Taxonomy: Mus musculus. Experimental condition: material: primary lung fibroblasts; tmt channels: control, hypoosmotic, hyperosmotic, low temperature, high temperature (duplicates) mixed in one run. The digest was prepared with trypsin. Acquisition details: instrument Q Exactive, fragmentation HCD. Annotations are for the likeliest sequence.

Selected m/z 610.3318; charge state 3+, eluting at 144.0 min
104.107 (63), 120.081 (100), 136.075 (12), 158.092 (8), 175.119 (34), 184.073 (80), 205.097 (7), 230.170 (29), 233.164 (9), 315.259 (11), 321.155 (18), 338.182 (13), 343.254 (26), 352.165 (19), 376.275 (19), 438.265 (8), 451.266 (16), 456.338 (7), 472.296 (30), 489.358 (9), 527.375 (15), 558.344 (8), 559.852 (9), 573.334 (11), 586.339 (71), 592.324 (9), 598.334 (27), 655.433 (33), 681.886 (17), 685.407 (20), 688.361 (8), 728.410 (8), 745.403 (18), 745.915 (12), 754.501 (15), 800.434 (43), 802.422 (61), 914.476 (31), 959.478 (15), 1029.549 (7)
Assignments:
m/z 175.119: y1 +R
m/z 338.182: y2 +Y
m/z 451.266: y3 +I
m/z 598.334: y4 +F
m/z 745.403: y5 +F
m/z 802.422: y6 +G
m/z 1029.549: y8 +NL
m/z 343.254: b1 +(tmt)-I
m/z 472.296: b2 +E
m/z 586.339: b3 +N
m/z 685.407: b4 +V
m/z 800.434: b5 +D
m/z 914.476: b6 +N
m/z 158.092: y1-NH3
m/z 321.155: y2-NH3
m/z 315.259: a1
m/z 558.344: a3
m/z 205.097: internal GF
m/z 352.165: internal GFF
m/z 120.081: immonium F
m/z 136.075: immonium Y
m/z 230.170: tag ion
First choice: (tmt)-IENVDNLGFFIYR
Assignment confidence: firm
Molecular formula: C83[13C]4H130N19[15N]O23 | Mass error: +0.7 ppm | Matched intensity: 64% | Bond coverage: 12 of 12 | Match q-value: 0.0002 | Species: Mus musculus | Observed mass: 1827.974 Da